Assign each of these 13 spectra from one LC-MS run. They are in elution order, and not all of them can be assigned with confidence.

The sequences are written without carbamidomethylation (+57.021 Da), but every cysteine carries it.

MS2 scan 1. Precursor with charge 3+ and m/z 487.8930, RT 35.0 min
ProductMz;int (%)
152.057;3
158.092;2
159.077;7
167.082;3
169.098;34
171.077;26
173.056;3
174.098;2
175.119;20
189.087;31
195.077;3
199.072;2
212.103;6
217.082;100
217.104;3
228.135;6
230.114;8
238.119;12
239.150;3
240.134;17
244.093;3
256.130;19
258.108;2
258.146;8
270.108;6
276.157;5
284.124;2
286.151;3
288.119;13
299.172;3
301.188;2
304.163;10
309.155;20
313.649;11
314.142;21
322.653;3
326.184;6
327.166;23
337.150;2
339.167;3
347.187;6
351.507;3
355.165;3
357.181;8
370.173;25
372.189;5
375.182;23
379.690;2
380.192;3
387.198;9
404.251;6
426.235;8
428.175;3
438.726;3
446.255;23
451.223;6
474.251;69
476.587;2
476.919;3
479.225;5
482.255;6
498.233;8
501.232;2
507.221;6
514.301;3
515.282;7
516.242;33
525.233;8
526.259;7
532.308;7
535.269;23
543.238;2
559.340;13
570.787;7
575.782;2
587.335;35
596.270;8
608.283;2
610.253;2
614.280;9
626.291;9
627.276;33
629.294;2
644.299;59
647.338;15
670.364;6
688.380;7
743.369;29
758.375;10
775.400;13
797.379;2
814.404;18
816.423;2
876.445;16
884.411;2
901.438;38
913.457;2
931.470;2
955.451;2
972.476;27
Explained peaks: none made
Proposed sequence: no peptide assigned
Neutral mass: 1460.657 Da
Seems to contain ions of: RSMVLTQDQKEK/3 at m/z 488.26, with y2 276.157, b3 375.182, y3 404.251, b4 474.251, y4 532.308, b5 587.335, y5 647.338, b6 688.380, y6 775.400, y7 876.445, b8 931.470

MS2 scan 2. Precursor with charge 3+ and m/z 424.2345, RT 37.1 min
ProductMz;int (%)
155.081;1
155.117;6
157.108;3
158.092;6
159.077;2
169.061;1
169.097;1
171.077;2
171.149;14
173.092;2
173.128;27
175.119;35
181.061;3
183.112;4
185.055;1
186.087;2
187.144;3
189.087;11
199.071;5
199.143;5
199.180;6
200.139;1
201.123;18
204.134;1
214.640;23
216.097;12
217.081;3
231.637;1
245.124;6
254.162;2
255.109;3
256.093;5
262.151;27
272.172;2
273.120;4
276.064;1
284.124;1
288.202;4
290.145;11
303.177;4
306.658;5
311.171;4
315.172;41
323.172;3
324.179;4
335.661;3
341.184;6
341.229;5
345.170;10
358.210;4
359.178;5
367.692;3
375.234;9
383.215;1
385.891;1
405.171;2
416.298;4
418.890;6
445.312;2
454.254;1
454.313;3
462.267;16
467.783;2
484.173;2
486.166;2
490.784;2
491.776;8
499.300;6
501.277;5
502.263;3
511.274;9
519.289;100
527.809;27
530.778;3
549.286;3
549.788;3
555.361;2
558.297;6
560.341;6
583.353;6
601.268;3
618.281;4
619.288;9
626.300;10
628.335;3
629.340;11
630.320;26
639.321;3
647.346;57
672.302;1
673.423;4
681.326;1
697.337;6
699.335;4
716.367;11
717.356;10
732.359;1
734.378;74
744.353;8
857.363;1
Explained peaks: [(157.108, "y1-18"), (158.092, "y1-17"), (175.119, "y1"), (189.087, "a2"), (199.071, "b2-18"), (200.139, "y3-17^2"), (217.081, "b2"), (256.093, "b3-18"), (288.202, "y2"), (385.891, "y10^3"), (416.298, "y3"), (490.784, "y8-17^2"), (499.300, "y8^2"), (527.809, "y9^2"), (628.335, "y5-17")]
Proposed sequence: DTGPRVNDKIR
ID confidence: 50%
Next best: something else, probability 50%
Neutral mass: 1269.682 Da

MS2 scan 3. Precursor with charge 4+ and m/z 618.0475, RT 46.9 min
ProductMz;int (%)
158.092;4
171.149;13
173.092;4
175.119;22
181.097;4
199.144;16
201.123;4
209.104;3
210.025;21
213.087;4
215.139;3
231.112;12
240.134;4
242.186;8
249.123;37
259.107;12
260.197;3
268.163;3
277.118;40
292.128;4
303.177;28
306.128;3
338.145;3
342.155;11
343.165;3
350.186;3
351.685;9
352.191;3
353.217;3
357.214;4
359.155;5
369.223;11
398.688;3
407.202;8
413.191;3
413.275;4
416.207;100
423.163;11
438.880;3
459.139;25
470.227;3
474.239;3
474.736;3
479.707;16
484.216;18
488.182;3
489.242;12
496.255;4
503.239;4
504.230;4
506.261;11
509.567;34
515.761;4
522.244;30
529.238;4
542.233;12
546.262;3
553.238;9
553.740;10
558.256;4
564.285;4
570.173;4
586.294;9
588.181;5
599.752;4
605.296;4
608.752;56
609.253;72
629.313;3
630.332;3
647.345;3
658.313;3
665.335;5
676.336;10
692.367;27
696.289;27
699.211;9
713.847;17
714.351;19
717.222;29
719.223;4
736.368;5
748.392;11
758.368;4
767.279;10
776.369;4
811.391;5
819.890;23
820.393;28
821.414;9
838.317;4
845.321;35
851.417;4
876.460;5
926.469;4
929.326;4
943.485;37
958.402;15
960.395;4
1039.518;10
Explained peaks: none made
Proposed sequence: unknown
Neutral mass: 2468.161 Da

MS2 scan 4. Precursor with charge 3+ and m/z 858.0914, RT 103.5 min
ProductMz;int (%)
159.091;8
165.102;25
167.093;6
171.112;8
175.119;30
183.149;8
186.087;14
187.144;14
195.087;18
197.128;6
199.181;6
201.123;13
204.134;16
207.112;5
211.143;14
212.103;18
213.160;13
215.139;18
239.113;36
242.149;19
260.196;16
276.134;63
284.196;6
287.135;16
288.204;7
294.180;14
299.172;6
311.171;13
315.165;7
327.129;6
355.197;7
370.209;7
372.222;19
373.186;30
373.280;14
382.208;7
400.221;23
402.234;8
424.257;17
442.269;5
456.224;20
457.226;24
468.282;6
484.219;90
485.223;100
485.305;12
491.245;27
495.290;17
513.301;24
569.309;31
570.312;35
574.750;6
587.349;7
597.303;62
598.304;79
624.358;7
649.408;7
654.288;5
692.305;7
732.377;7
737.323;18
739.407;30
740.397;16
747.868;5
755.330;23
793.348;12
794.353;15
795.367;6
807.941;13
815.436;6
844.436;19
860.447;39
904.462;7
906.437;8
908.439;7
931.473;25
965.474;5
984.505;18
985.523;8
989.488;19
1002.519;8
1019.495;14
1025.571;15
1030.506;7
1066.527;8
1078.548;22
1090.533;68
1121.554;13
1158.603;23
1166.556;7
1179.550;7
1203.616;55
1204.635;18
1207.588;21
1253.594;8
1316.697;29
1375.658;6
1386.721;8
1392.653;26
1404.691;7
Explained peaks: none made
Proposed sequence: unassigned
Neutral mass: 2571.252 Da
Seems to contain ions of: THTQDATPLTLGQEFSGYAHQIR/3 at m/z 857.76, with y1 175.119, b2 239.113, y2 288.204, y5 624.358, b6 654.288, b7 755.330, y8 931.473, b9 965.474, y9 1078.548, y10 1207.588

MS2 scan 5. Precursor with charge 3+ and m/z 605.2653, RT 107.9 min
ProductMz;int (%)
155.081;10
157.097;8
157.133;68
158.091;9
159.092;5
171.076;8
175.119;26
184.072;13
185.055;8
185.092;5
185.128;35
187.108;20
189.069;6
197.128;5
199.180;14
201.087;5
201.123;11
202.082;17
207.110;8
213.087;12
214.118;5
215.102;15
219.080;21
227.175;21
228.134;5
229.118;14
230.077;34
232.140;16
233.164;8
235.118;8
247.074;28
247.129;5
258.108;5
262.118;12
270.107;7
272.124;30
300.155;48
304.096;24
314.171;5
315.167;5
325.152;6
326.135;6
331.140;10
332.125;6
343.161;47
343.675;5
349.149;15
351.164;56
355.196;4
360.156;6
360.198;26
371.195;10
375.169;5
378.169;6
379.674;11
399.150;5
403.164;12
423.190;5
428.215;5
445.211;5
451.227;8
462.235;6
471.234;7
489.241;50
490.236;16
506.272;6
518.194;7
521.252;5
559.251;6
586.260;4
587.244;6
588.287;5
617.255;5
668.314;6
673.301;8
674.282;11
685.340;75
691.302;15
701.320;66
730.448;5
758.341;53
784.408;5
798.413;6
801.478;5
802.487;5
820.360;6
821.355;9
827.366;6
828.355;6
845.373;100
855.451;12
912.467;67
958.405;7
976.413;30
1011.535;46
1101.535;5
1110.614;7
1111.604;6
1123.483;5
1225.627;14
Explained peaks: none made
Proposed sequence: no peptide assigned
Neutral mass: 1812.774 Da
Seems to contain ions of: ALDMGVDVVGGIPHFER/3 at m/z 604.64, with y1 175.119, b2 185.128, b3 300.155, y3 451.227, y4 588.287, y5 685.340, y7 855.451, y8 912.467, y9 1011.535, y11 1225.627

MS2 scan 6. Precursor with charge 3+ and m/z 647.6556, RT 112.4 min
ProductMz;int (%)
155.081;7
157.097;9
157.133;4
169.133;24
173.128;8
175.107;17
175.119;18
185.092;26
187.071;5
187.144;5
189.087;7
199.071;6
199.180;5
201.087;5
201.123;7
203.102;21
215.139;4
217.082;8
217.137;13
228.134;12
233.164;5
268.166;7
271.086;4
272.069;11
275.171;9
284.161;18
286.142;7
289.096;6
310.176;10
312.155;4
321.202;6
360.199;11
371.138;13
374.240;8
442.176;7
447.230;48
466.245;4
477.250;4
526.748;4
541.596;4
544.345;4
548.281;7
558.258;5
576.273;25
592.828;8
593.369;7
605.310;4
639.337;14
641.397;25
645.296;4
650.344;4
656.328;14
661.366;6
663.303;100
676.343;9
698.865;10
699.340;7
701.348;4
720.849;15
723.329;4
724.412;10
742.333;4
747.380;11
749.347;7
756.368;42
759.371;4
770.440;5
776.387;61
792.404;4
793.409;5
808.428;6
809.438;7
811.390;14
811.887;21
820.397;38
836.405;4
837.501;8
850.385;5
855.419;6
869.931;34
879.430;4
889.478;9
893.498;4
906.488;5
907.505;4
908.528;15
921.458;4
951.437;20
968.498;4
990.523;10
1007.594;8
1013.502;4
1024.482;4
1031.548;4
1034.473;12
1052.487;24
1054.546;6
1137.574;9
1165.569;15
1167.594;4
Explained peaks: none made
Proposed sequence: no peptide assigned
Neutral mass: 1939.945 Da

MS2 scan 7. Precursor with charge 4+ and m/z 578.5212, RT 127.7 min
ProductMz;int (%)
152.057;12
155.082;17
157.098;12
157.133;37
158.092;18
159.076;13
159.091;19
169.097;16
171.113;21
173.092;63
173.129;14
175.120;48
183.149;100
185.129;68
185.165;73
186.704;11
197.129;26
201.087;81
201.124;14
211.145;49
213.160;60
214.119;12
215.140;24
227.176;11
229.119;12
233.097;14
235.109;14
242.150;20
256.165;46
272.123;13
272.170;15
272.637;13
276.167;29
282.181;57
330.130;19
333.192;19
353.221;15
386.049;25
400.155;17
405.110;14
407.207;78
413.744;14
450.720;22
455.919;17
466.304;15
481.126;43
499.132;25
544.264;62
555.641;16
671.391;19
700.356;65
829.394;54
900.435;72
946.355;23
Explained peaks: none made
Proposed sequence: none found
Neutral mass: 2310.056 Da

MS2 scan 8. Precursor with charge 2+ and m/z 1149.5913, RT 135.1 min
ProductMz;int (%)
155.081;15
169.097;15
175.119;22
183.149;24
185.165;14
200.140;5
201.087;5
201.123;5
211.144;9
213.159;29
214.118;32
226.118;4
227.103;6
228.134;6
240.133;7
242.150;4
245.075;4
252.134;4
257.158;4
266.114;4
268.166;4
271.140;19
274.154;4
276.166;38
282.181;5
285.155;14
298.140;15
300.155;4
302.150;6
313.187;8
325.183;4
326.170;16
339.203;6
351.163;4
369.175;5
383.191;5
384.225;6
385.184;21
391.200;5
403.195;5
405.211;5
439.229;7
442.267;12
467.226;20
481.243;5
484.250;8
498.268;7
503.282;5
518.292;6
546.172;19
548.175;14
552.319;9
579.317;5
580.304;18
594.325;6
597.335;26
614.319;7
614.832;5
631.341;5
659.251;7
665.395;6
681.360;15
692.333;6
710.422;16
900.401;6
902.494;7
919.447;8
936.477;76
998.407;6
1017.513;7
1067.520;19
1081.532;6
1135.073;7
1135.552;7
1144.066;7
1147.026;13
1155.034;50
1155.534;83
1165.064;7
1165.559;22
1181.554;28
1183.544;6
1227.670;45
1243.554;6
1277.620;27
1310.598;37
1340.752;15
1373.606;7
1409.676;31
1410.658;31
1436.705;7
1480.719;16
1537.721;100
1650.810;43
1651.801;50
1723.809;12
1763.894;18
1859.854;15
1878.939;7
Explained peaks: none made
Proposed sequence: none found
Neutral mass: 2297.168 Da

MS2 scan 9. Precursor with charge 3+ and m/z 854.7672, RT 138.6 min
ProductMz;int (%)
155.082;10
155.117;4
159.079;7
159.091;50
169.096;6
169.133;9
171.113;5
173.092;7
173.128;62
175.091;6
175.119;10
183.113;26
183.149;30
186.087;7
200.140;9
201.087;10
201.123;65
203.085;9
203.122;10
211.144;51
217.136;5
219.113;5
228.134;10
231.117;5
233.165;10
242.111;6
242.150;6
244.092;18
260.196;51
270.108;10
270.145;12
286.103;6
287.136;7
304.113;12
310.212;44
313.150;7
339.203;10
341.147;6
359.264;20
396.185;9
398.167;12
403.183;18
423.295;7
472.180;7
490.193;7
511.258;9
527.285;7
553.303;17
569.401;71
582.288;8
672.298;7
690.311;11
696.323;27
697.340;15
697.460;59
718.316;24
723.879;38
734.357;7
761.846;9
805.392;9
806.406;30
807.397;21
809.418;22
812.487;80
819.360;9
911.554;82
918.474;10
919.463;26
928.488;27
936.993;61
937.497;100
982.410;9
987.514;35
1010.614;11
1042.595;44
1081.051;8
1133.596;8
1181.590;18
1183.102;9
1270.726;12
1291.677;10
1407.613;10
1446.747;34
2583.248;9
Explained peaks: none made
Proposed sequence: none found
Neutral mass: 2561.280 Da

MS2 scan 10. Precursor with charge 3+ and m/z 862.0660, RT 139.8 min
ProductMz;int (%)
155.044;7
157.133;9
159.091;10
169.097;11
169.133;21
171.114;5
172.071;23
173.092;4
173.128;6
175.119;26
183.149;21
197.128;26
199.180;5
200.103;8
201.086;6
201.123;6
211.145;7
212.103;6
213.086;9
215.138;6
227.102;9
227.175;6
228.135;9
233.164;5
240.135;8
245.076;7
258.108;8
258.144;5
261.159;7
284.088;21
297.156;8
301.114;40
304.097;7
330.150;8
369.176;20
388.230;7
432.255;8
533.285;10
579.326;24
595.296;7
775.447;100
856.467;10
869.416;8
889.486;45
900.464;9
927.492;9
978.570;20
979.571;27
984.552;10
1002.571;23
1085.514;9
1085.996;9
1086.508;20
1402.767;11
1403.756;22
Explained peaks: none made
Proposed sequence: unassigned
Neutral mass: 2583.176 Da

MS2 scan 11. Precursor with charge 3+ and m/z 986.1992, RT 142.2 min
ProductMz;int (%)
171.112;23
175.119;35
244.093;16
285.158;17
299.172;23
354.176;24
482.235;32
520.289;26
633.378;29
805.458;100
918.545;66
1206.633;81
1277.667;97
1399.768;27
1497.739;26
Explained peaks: [(175.119, "y1"), (285.158, "internal VAN"), (299.172, "internal ANL"), (1277.667, "b12"), (1399.768, "y25^2")]
Proposed sequence: ASSIRHPDSVINLLVVANLSSWHGIDR
ID confidence: 60%
Next best: something else, probability 40%
Neutral mass: 2955.576 Da

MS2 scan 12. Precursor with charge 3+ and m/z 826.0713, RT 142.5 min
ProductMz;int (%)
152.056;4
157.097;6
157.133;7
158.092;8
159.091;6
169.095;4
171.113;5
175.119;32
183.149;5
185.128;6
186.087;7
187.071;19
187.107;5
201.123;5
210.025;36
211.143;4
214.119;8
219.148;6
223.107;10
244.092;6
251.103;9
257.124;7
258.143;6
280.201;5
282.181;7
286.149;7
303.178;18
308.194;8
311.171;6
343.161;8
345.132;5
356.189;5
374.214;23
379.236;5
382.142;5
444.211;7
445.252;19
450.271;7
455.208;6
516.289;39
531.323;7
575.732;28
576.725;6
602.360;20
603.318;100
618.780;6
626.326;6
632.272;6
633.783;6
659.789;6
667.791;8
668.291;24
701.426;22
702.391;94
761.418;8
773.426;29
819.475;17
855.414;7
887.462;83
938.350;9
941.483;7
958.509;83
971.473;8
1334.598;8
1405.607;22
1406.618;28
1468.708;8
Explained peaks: none made
Proposed sequence: no confident match
Neutral mass: 2475.192 Da

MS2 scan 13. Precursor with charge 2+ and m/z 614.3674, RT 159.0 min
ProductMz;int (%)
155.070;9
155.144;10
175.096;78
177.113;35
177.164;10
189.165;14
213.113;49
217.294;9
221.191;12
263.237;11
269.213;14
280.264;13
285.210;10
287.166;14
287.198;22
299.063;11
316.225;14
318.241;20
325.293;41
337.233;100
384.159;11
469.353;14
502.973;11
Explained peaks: none made
Proposed sequence: none found
Neutral mass: 1226.720 Da

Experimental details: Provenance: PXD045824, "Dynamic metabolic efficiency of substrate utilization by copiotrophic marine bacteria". The study's record names Alteromonas macleodii and Ruegeria pomeroyi DSS-3. Sample details: strain: DSS-3; material: cells; medium: acetate. Protease used: trypsin. The experiment used Orbitrap Fusion as its mass spectrometer.